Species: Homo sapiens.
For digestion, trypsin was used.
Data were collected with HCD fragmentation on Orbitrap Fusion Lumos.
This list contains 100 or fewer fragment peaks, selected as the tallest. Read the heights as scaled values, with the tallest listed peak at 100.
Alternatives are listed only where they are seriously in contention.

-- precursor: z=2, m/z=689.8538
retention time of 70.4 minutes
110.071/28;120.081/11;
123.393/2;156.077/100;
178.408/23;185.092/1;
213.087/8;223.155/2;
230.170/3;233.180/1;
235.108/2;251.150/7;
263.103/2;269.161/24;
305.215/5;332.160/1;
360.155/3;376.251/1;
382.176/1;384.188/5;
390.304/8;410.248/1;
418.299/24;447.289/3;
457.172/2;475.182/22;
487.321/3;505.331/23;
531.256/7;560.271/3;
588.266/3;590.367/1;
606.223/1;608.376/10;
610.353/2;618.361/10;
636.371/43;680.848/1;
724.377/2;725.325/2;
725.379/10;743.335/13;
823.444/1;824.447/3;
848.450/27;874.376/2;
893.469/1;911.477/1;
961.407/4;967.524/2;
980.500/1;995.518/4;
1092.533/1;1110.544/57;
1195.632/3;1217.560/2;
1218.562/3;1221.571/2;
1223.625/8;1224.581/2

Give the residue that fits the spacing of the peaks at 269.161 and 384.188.
A gap of 115.027 fits aspartate (D), residue mass 115.027.

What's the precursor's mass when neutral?
Taking the proton mass 1.00728 off the m/z and then multiplying by 2 gives 1377.693 Da.

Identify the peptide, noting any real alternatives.
(tmtpro)-ISMPDFDLH (prob. 0.99)

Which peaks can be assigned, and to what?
{"110.071": "imm H", "120.081": "imm F", "156.077": "y1", "185.092": "int(PD-CO)", "213.087": "int(PD)", "235.108": "int(DF-CO)", "251.150": "y2-H2O", "263.103": "int(DF)", "269.161": "y2", "305.215": "tag ion", "360.155": "int(PDF)", "384.188": "y3", "390.304": "a1", "418.299": "b1", "475.182": "int(PDFD)", "487.321": "b2-H2O", "505.331": "b2", "531.256": "y4", "588.266": "int(PDFDL)", "608.376": "a3", "618.361": "b3-H2O", "636.371": "b3", "680.848": "parent-H2O++", "725.325": "y6-H2O", "743.335": "y6", "848.450": "b5", "874.376": "y7", "961.407": "y8", "967.524": "a6", "995.518": "b6", "1092.533": "b7-H2O", "1110.544": "b7", "1195.632": "a8", "1223.625": "b8"}

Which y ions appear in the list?
y1, y2, y3, y4, y6, y7 and y8.

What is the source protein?
Neuroblast differentiation-associated protein AHNAK (AHNAK, Q09666), residues 2579 to 2587.

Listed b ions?
b1, b2, b3, b5, b6, b7 and b8.

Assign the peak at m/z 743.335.
The ion y6 gives the peak at m/z 743.335; it corresponds to the last 6 residues (PDFDLH), charge 1+.